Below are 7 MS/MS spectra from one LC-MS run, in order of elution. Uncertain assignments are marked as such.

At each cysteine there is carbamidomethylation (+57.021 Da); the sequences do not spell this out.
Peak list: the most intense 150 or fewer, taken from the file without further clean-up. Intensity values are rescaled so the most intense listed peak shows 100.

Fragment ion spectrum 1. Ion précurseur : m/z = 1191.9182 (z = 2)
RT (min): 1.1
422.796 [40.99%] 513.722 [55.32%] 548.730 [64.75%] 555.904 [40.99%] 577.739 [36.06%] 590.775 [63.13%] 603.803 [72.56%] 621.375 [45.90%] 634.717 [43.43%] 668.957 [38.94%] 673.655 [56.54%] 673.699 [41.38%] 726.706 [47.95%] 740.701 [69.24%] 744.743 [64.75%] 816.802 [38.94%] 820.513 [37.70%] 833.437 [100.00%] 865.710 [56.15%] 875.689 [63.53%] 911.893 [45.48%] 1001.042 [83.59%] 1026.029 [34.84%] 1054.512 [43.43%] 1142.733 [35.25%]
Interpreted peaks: no ion series assigned
Likeliest peptide: unidentified

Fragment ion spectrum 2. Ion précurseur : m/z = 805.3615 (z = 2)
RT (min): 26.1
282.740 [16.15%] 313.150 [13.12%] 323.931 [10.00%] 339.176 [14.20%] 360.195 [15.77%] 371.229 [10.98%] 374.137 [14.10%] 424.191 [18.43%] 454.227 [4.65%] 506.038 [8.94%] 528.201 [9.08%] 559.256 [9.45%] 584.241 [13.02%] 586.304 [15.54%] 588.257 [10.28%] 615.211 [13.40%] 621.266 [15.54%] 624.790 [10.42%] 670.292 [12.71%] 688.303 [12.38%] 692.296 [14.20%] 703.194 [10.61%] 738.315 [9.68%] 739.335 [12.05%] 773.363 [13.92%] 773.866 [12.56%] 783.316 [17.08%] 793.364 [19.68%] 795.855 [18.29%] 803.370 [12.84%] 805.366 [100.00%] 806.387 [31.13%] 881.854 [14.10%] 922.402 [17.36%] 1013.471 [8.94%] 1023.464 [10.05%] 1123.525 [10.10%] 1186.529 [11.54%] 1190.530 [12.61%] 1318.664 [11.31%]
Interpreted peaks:
* 371.229 = y3-H2O
* 424.191 = b4
* 670.292 = b6-H2O
* 688.303 = b6
* 773.363 = parent-CH4SO²⁺
* 773.866 = parent-CH4SO²⁺ 13C
* 793.364 = y7
* 922.402 = y8
* 1023.464 = y9
* 1186.529 = y10
Likeliest peptide: SAQHYTEAAM(ox)DEIK, probability 90%
Modified residues: oxidation on M10
Matched intensity: 23%
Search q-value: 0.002
Order not shown by the fragments: S1-H4, A8-K14

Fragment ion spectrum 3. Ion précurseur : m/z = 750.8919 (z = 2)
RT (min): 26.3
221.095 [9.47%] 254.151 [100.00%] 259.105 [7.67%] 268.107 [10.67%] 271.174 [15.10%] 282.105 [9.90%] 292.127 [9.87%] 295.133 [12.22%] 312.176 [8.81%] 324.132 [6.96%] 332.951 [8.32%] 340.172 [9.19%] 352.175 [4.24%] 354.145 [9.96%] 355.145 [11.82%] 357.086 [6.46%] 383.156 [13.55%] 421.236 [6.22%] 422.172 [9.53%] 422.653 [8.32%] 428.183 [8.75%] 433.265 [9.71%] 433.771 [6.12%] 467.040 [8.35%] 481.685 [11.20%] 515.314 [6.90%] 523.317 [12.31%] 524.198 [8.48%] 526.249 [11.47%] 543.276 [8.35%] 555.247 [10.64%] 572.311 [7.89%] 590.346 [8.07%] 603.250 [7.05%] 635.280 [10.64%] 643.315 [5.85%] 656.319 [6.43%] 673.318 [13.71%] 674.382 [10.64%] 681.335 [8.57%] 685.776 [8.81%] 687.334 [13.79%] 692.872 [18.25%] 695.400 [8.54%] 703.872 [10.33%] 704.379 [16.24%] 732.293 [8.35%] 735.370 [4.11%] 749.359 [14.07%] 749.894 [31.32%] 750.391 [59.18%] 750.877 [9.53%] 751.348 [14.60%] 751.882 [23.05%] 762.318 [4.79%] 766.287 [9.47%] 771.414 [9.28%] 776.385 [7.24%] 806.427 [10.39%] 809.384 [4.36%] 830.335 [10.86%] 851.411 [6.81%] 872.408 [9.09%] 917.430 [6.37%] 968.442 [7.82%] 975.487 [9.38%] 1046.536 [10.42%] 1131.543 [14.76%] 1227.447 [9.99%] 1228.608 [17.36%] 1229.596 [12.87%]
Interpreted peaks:
* 421.236 = y8-NH3²⁺
* 572.311 = y5
* 643.315 = b5
* 771.414 = b6
Likeliest peptide: NK(ac)ETQKSAPRDGK, probability 30%; something else, probability 70%

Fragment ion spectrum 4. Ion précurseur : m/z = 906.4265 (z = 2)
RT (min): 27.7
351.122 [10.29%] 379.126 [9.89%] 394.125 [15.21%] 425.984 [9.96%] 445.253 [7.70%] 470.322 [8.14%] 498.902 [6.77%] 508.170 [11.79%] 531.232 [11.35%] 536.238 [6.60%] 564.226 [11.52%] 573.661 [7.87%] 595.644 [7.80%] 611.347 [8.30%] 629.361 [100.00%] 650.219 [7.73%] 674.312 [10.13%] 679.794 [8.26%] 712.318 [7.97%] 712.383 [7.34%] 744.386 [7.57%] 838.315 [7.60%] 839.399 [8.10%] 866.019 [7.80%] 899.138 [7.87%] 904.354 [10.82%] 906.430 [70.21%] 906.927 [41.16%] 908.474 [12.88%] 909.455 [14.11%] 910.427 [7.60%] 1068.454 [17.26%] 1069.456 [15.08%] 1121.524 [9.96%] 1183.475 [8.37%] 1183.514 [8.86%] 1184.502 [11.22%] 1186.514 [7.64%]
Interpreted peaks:
* 394.125 = int YDD
* 564.226 = b5
* 611.347 = y6-H2O
* 629.361 = y6
* 674.312 = b6-H2O
* 744.386 = y7
* 839.399 = b7
* 1068.454 = b9
* 1069.456 = b9 13C
* 1183.475 = b10
Likeliest peptide: GIYDDKFNDDPGAEKK, probability 90%
Modified residues: none
Matched intensity: 37%
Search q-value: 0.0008
Order not shown by the fragments: G1-D5, K6-F7, N8-D9, P11-K16

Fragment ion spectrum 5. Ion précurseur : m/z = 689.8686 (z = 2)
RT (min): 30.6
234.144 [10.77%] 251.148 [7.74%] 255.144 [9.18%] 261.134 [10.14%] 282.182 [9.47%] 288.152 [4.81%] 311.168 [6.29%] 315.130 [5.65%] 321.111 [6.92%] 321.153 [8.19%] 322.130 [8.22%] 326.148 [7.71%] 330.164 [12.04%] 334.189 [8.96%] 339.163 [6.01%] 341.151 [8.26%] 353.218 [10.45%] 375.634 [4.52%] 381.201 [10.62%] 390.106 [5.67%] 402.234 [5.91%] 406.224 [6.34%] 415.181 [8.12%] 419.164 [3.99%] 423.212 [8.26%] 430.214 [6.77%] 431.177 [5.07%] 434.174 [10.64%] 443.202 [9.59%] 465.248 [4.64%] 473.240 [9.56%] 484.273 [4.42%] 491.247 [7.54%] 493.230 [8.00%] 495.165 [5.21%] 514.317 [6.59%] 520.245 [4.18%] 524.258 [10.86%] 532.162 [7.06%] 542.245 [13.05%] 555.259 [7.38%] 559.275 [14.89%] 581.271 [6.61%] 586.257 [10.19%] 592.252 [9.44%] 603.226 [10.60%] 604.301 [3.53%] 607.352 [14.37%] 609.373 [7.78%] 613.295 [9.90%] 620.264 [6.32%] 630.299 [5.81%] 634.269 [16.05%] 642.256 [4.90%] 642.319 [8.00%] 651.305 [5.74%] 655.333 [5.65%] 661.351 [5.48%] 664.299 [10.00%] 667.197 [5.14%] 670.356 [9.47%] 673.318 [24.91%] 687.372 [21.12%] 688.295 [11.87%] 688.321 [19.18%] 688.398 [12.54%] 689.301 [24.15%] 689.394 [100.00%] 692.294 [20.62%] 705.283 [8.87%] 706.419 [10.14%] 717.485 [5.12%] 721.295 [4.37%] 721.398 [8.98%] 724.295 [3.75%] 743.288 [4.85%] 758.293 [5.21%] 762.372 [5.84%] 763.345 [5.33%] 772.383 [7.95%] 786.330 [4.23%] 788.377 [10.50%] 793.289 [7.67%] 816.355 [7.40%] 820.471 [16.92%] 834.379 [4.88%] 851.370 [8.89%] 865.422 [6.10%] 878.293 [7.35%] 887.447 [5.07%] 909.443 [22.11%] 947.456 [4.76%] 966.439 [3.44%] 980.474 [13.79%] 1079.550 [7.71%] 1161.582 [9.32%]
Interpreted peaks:
* 282.182 = b3-H2O
* 542.245 = y5-NH3
* 559.275 = y5
* 607.352 = b6
* 673.318 = y6
* 706.419 = b7
* 772.383 = y7
* 820.471 = b8
* 909.443 = y8
* 980.474 = y9
* 1079.550 = y10
* 1161.582 = b11
Likeliest peptide: VSLVAHVNPEDAK, probability 99%
Modified residues: none
Matched intensity: 18%
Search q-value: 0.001
Order not shown by the fragments: V1-L3, P9-D11, A12-K13

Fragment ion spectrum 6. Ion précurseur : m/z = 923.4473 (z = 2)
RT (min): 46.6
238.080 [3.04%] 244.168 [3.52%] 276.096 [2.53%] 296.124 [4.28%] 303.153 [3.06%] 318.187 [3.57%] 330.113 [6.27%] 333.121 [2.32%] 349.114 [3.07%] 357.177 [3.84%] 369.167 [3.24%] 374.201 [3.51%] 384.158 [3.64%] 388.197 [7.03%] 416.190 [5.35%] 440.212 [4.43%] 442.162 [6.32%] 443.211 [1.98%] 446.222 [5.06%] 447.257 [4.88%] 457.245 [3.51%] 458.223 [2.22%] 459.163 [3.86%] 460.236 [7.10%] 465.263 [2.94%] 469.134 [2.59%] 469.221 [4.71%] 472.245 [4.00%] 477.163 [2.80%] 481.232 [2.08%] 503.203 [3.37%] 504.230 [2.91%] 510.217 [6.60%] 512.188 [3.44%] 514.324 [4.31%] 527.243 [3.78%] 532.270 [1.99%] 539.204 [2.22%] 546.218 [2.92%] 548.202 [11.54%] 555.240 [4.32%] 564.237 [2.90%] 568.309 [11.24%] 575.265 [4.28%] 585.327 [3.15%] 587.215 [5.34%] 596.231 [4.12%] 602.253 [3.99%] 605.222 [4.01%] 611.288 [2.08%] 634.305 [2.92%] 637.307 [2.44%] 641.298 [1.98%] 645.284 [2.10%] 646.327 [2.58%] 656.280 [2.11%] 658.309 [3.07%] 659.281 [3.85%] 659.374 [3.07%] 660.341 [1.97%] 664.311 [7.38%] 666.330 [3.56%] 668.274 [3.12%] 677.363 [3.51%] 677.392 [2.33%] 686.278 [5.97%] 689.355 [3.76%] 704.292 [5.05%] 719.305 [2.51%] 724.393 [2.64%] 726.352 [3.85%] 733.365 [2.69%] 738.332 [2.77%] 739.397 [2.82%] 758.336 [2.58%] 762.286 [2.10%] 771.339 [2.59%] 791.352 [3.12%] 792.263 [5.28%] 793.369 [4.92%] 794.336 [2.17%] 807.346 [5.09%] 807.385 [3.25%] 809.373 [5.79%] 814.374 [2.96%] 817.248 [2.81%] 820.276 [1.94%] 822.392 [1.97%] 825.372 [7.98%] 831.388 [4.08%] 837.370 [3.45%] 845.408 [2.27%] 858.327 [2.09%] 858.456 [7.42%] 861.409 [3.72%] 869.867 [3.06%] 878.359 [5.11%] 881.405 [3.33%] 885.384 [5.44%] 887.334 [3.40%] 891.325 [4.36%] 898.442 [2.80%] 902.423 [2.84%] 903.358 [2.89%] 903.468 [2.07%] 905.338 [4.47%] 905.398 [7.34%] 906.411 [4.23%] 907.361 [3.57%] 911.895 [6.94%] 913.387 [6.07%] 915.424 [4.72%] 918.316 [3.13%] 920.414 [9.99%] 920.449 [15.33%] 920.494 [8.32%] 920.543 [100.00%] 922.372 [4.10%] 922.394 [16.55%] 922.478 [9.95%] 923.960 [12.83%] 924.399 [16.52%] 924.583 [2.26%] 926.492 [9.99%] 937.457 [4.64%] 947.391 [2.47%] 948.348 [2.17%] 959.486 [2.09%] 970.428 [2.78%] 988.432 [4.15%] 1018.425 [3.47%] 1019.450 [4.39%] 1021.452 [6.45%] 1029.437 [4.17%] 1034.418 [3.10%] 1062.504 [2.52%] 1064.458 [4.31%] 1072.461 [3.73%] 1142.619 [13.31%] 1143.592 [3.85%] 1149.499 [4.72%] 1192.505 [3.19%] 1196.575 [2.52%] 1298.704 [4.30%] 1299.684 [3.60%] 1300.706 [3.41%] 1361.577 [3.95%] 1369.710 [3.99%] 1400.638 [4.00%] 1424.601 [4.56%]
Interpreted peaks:
* 244.168 = y2
* 330.113 = b3-H2O
* 443.211 = y4-NH3
* 459.163 = b4-H2O
* 460.236 = y4
* 477.163 = b4
* 548.202 = b5
* 587.215 = b6-H2O
* 605.222 = b6
* 686.278 = b7-H2O
* 704.292 = b7
* 858.327 = b9-NH3
* 858.456 = y8
* 970.428 = b10-H2O
* 988.432 = b10
* 1142.619 = y11
* 1298.704 = y13
* 1369.710 = y14
Likeliest peptide: EAM(ox)EAGVGNIAIDVSEPK, probability 90%
Modified residues: oxidation on M3
Matched intensity: 13%
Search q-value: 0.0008
Order not shown by the fragments: E1-E4, G8-I10, A11-V14, S15-E16, P17-K18

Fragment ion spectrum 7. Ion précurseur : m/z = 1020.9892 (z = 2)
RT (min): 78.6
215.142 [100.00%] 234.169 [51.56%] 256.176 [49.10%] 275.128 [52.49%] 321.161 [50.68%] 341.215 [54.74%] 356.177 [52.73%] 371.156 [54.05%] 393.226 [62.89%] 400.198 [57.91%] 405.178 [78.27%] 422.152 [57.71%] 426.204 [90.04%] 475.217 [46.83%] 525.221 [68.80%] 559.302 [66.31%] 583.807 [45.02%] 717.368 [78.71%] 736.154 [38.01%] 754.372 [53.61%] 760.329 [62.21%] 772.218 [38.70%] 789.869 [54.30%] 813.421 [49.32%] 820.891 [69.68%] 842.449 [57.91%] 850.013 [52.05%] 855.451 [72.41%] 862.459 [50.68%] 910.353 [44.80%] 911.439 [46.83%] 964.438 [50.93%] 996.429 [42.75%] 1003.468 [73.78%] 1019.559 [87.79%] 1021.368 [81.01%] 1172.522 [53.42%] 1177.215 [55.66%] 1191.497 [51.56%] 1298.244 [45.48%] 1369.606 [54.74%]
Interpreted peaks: no ion series assigned
Likeliest peptide: none found

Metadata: The sample analysed here came from Arabidopsis thaliana. Experimental condition: extract: IgG bead affinity purification, in-gel tryptic digest. The proteins had been digested by trypsin. These spectra were measured on maXis.